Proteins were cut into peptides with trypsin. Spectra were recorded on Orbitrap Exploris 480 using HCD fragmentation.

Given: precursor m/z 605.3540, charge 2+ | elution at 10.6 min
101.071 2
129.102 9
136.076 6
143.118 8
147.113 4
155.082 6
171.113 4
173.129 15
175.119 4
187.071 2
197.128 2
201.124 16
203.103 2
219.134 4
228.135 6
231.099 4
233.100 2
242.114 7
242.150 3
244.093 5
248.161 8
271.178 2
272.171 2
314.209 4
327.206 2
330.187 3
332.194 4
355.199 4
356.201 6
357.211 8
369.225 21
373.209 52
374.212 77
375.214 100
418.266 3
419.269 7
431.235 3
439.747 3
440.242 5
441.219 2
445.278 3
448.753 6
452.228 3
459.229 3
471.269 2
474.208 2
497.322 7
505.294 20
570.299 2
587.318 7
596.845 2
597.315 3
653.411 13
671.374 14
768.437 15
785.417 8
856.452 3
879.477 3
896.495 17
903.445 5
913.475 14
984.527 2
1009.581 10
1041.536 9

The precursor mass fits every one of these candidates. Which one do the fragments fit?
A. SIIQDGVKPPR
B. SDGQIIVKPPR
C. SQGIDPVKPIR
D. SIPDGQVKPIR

SIIQDGVKPPR, option A.

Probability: 99%
Peak identities:
imm Q: 101.07
a2: 173.13
y1: 175.12
b2: 201.12
y2: 272.17
b3: 314.21
y6^2: 327.21
y3: 369.23
y8-H2O^2: 439.75
y8-NH3^2: 440.24
y8^2: 448.75
y4: 497.32
y9^2: 505.29
y6: 653.41
y7: 768.44
y8-NH3: 879.48
y8: 896.50
y9: 1009.58